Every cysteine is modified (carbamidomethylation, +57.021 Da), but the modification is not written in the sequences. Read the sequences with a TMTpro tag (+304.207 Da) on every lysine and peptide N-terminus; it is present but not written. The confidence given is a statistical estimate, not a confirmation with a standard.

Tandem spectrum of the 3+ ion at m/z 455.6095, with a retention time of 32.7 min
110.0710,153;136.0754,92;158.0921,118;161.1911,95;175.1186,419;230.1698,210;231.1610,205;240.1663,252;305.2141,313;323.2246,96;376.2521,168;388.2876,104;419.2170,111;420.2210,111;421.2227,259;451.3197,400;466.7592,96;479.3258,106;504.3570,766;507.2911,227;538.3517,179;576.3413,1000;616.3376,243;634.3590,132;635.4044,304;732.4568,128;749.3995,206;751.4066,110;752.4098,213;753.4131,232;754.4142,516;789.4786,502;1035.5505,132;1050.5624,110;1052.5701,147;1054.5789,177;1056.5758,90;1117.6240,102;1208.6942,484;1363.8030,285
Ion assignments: b1++ 231.1610 | tag ion 305.2141 | y1 451.3197 | y2 538.3517 | b2 576.3413 | b3-NH3 616.3376 | y3 635.4044 | y4 732.4568 | y5 789.4786
Top hit: RDGPPSK
Match probability: 99%
Molecular formula: C47[13C]14H103N13[15N]4O17
Backbone bonds with an ion: 6 of 6
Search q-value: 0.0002
Taxon: Mus musculus
Precursor neutral mass: 1363.807 Da

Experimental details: Sample: Mus musculus. Recorded for this sample: material: chondrocytes; extract: total protein (unenriched); fraction: 03. Cleavage enzyme: trypsin. Tandem mass spectra were obtained on Orbitrap Fusion Lumos.